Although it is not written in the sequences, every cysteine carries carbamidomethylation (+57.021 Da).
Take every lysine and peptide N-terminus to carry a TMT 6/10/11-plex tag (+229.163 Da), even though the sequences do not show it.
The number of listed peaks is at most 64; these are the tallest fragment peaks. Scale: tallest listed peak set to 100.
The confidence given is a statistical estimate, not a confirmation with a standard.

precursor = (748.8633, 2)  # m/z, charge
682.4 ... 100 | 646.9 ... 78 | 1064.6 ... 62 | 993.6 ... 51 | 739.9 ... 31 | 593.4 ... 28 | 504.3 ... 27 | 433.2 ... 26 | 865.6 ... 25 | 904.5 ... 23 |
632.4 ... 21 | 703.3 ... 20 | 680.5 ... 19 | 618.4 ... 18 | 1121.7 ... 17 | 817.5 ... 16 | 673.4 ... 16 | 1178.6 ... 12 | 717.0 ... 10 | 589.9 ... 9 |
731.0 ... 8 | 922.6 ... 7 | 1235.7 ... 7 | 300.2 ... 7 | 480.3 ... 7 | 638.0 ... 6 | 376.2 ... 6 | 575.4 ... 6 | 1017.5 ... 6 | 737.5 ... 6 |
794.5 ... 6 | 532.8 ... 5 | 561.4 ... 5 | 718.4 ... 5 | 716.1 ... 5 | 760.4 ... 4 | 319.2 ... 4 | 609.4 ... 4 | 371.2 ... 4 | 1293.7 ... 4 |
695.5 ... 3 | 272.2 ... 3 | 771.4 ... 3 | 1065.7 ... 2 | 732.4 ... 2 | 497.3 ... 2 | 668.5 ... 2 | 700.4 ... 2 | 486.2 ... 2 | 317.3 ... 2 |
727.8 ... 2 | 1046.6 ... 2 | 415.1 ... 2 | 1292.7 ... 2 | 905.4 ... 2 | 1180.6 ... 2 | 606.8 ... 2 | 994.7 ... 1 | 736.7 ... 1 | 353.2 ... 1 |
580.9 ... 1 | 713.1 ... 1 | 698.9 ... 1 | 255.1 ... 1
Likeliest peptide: SYLSGGAGAAGGGGAD (near certain, 99%)
Modifications: only the fixed ones
Molecular formula: C59[13C]4H98N17[15N]O24
Share of listed intensity explained: 58%
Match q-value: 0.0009
Observed mass: 1495.712 Da
Termini: one end was not made by the enzyme
Order not fixed by the main ion series: A15-D16
Peak annotations:
y4 319.2
y5 +G 376.2
y6 +G 433.2
y7 +A 504.3
y9 +GA 632.4
y10 +A 703.3
y11 +G 760.4
y12 +G 817.5
y13 +S 904.5
y14 +L 1017.5
b1 +S 317.3
b2 +Y 480.3
b3 +L 593.4
b4 +S 680.5
b5 +G 737.5
b6 +G 794.5
b7 +A 865.6
b8 +G 922.6
b9 +A 993.6
b10 +A 1064.6
b11 +G 1121.7
b12 +G 1178.6
b13 +G 1235.7
b14 +G 1292.7
b10-H2O 1046.6
parent-H2O(2+) 739.9
y13 iso1 905.4
b9 iso1 994.7
b10 iso1 1065.7

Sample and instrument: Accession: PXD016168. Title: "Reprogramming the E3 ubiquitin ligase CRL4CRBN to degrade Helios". Source organism: Homo sapiens. Experimental condition: run type: fraction series; strain: Jurkat; material: cells; health: T-cell acute lymphoblastic leukemia cell line; time: 4 hours; tmt channels: vehicle (DMSO) x3, ALV1 1 µM, ALV2 1 µM; fraction: 22. Proteins were proteolysed with trypsin. For these measurements the instrument was Orbitrap Fusion Lumos and fragmentation was done by CID. Fragment masses are of low resolution, good to about 0.5 m/z.